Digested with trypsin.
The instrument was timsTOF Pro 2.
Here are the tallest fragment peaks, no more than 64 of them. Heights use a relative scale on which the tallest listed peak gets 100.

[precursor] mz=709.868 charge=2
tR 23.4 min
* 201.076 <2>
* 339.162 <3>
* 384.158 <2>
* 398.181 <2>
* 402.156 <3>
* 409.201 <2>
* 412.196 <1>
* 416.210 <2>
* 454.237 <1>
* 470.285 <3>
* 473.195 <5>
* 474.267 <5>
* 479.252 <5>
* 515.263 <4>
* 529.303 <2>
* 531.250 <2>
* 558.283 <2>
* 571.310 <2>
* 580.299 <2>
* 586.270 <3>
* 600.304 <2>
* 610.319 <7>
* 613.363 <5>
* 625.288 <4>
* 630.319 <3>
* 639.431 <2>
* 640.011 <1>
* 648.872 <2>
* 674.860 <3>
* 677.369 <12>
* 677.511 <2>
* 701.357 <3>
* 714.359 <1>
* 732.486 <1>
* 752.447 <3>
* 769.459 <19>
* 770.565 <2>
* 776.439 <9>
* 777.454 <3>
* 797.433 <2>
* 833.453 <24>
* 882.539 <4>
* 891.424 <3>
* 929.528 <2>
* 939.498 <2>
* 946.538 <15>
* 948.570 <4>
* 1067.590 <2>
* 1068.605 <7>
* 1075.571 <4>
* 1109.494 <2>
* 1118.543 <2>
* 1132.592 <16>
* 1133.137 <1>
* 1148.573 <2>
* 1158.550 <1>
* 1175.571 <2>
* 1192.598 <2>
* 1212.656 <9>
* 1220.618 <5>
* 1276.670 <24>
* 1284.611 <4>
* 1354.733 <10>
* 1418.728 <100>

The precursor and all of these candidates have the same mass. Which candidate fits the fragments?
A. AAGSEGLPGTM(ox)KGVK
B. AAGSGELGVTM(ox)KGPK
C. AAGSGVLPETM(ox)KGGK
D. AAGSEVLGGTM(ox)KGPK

B, i.e. AAGSGELGVTM(ox)KGPK.

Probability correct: 99%
Matched peaks:
473.195 → b6
558.283 → y11-NH3++
610.319 → y12++
613.363 → y6-CH4SO
625.288 → b8-H2O
630.319 → y13-NH3++
677.369 → y6
701.357 → precursor-NH3++
769.459 → y8-CH4SO
776.439 → y7
833.453 → y8
882.539 → y9-CH4SO
929.528 → y9-NH3
946.538 → y9
1068.605 → y11-CH4SO
1075.571 → y10
1118.543 → b12
1132.592 → y11
1158.550 → b13-NH3
1175.571 → b13
1212.656 → y13-CH4SO
1276.670 → y13
1418.728 → precursor